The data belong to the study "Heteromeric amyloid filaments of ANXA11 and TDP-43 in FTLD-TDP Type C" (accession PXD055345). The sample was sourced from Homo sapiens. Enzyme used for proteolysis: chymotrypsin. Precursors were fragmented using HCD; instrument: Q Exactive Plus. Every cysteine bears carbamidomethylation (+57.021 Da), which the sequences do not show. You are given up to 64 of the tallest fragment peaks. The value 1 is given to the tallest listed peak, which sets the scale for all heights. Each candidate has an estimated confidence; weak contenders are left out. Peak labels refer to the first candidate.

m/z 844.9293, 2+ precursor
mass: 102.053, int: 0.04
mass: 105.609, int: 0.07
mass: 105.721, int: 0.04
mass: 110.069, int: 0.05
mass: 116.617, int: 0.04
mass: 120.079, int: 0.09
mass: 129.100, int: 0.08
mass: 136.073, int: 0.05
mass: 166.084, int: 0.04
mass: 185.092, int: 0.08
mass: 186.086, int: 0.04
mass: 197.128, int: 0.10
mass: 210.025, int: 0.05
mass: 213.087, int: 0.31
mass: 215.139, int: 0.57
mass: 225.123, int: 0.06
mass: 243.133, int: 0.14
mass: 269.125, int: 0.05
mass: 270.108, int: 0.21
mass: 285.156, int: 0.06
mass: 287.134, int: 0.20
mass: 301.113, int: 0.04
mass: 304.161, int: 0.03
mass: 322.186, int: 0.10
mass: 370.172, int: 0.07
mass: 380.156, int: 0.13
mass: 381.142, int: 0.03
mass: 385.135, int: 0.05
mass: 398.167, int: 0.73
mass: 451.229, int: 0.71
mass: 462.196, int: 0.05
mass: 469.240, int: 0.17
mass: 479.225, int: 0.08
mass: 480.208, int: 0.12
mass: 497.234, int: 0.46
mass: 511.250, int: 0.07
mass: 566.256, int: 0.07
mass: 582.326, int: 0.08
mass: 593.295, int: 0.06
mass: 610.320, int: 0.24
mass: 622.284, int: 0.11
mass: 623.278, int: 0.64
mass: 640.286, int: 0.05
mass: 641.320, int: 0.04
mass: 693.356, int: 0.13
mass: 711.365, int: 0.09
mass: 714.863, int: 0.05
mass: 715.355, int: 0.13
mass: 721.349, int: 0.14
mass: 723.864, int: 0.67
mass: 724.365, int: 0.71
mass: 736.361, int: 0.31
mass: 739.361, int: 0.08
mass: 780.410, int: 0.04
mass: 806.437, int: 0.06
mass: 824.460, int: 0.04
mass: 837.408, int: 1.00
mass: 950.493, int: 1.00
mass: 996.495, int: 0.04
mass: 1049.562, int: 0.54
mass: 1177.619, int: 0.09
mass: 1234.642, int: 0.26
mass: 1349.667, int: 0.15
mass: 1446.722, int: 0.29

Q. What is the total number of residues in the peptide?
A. Peptide length = 15 residues.

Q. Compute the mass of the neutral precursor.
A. The neutral mass is 1687.844 Da, from (m/z − 1.00728) × 2.

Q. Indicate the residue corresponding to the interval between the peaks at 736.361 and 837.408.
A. The two peaks differ by 101.047; this matches threonine (T), residue mass 101.048.

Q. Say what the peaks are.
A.
102.053 a1
120.079 imm(F)
166.084 y1
185.092 PD-CO internal
186.086 GQ internal
213.087 PD internal
215.139 a2
225.123 b2-H2O
243.133 b2
270.108 PDG internal
285.156 GQV internal
301.113 DGQ internal
322.186 y2
398.167 PDGQ internal
451.229 y3
497.234 PDGQV internal
566.256 y4
610.320 PDGQVI internal
622.284 b6-H2O
623.278 y5
640.286 b6
711.365 a7
714.863 y13-H2O++
715.355 y13-NH3++
721.349 b7-H2O
723.864 y13++
724.365 y13++ isotope
736.361 y6
739.361 b7
780.410 y14++
837.408 y7
950.493 y8
1049.562 y9
1177.619 y10
1234.642 y11
1349.667 y12
1446.722 y13

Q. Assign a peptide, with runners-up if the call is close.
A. ELPDGQVITIGN[+0.9840]ERF (very high)

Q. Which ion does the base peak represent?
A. The ion observed at m/z 837.408 is y7. It represents the last 7 residues (TIGNERF), charge 1+.

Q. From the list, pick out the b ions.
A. b2, b6 and b7.

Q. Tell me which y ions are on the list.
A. y1, y2, y3, y4, y5, y6, y7, y8, y9, y10, y11, y12, y13 and y14.

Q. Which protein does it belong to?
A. Actin, cytoplasmic 2 (ACTG1, P63261), residues 241 to 255 (other genes whose proteins hold it: 9).